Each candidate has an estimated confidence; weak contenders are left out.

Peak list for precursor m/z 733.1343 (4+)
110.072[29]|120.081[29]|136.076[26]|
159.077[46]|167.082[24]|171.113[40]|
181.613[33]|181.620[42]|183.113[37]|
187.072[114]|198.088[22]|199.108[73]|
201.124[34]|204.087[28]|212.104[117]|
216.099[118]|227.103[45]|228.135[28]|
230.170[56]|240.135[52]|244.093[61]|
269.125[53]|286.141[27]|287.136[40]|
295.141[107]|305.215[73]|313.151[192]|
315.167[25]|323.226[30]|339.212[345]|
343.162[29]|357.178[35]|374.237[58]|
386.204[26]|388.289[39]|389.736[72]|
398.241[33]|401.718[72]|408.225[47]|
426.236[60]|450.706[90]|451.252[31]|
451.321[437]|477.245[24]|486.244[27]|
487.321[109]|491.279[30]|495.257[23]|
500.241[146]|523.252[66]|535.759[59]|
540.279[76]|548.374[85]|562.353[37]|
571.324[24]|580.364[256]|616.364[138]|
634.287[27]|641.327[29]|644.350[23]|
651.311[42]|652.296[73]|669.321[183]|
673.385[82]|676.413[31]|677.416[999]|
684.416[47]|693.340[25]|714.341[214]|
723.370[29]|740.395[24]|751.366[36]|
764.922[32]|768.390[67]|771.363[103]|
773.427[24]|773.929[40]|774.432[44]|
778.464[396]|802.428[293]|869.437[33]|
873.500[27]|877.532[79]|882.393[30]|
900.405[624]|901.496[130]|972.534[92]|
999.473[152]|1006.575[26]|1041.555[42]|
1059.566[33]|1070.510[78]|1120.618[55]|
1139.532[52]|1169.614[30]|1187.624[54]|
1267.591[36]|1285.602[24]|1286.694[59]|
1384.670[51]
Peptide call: [TMTpro]-S[Phospho]LEGEVASQVPNTLNEVTPEK[TMTpro]
Certainty: firm
Elemental formula: C111[13C]14H208N27[15N]4O46P | Calculated mass: 2928.4978 Da | Precursor error: +3.5 ppm | Share of listed intensity explained: 79% | Bonds covered: 14 of 20 | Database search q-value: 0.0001 | From protein: Reticulon-3 (Rtn3, Q9ES97) | Location: 529-549 | Neutral mass: 2928.508 Da
Ion assignments: 159.077 int. AS, 171.113 int. VA, 183.113 int. VT-H2O, 187.072 int. EG, 198.088 int. SQ-H2O, 199.108 int. TP, 201.124 int. VT, 212.104 int. PN, 216.099 int. SQ, 227.103 int. PE, 228.135 int. QV, 244.093 int. NE, 269.125 int. ASQ-H2O, 286.141 int. GEV, 287.136 int. ASQ, 295.141 int. PNT-H2O, 305.215 whole tag, 313.151 int. PNT, 315.167 int. SQV, 339.212 y3(2+), 343.162 int. NEV, 357.178 int. LNE, 386.204 int. VASQ, 389.736 y4(2+), 426.236 int. PNTL, 451.321 y1, 487.321 b2-H3PO4, 540.279 int. PNTLN, 562.353 y2-H2O, 580.364 y2, 616.364 b3-H3PO4, 669.321 int. PNTLNE, 673.385 b4-H3PO4, 677.416 y3, 714.341 b3, 771.363 b4, 773.427 y11(2+), 773.929 y11(2+) iso1, 774.432 y11(2+) iso2, 778.464 y4, 802.428 b5-H3PO4, 877.532 y5, 882.393 b5-H2O, 900.405 b5, 901.496 b6-H3PO4, 972.534 b7-H3PO4, 999.473 b6, 1006.575 y6, 1059.566 b8-H3PO4, 1070.510 b7, 1120.618 y7, 1139.532 b8-H2O, 1187.624 b9-H3PO4, 1267.591 b9-H2O, 1285.602 b9, 1286.694 b10-H3PO4, 1384.670 b10

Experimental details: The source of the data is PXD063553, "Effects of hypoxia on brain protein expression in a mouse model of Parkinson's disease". The sample originates from Mus musculus. Digestion: trypsin. Note that fragmentation was by HCD.